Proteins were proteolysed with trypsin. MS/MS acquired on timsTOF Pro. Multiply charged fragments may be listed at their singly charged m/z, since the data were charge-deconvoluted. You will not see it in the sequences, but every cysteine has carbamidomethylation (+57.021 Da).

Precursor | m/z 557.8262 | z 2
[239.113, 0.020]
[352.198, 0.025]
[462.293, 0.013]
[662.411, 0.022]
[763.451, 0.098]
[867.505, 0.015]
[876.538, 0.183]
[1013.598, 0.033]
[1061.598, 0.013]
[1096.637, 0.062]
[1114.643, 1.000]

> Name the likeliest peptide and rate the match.
THLTSLK(+86.04)TK
Confidence: strong
Alternatives: -

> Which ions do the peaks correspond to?
b2 (239.113); b3 (352.198); y3 (462.293); y5 (662.411); y6 (763.451); b7 (867.505); y7 (876.538); y8 (1013.598); parent (1114.643)

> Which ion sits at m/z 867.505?
mz=867.505; ion=b7; description=the first 7 residues (THLTSLK), charge 1+

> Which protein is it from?
Translin (Tsn, Q62348), residues 70 to 78.